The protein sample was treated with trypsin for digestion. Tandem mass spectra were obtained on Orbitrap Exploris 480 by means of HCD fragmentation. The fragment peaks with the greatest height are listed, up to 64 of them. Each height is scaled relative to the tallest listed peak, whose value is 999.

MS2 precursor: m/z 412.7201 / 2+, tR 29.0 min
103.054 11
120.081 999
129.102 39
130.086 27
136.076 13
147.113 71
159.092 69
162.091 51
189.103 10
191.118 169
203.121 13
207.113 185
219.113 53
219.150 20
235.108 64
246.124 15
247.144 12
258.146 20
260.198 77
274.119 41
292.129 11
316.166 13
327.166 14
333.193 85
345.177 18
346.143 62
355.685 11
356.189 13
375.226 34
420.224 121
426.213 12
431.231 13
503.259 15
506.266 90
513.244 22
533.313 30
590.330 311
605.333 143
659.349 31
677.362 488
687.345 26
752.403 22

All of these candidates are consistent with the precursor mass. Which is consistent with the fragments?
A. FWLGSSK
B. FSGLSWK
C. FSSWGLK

The answer is B, FSGLSWK. Totals of matched b and y ions: 2 for A, 8 for B and 5 for C.

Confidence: 99%
Peak identities: 120.081 immonium F, 129.102 y(1)-H2O, 130.086 y(1)-NH3, 147.113 y(1), 159.092 immonium W, 207.113 a(2), 235.108 b(2), 258.146 int SGL, 274.119 b(3)-H2O, 292.129 b(3), 316.166 y(2)-NH3, 333.193 y(2), 345.177 int SGLS, 420.224 y(3), 533.313 y(4), 590.330 y(5), 659.349 y(6)-H2O, 677.362 y(6)